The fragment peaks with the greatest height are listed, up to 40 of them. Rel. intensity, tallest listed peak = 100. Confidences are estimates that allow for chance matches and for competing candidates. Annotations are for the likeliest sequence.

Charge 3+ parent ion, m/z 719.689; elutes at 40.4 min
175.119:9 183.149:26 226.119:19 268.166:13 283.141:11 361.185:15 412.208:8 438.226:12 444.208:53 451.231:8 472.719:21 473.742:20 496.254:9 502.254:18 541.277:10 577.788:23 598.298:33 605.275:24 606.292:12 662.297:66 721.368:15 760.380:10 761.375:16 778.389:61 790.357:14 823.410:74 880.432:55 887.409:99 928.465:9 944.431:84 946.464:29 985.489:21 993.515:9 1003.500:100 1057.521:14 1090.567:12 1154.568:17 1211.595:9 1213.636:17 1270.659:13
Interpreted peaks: 1003.500 b13; 887.409 y8; 944.431 y9; 823.410 y8-CH4SO; 662.297 y6; 778.389 b10; 880.432 y9-CH4SO; 444.208 y8++; 598.298 y6-CH4SO; 605.275 y5; 577.788 y11++; 985.489 b13-H2O; 472.719 y9++; 226.119 internal PQ; 1213.636 b15; 1154.568 y11; 361.185 y3; 721.368 b9; 1057.521 y10; 790.357 y7; 1270.659 b16; 268.166 internal GPL; 1090.567 y11-CH4SO; 283.141 internal QGP; 541.277 y5-CH4SO; 760.380 b10-H2O; 928.465 b12-H2O; 175.119 y1; 1211.595 y12; 993.515 y10-CH4SO; 496.254 b6; 451.231 internal PAGPAG; 412.208 y8-CH4SO++
Candidate peptides:
- GPVGGQGPAGPAGPLGPQGPM[+15.9949]GER (high, 98%)
Monoisotopic mass: 2156.0433 Da; Share of listed intensity explained: 88%; Backbone bonds with an ion: 13 of 23; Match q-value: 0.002

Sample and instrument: Sample from Mytilus edulis. The study examines a histidine-rich mussel foot protein (mefp-12) and its role in zinc-dependent assembly and curing of mussel adhesive plaques. Gel bands of mussel glue proteins were analysed by proteomics to identify proteins. enzyme=trypsin. MS instrument: Orbitrap Fusion.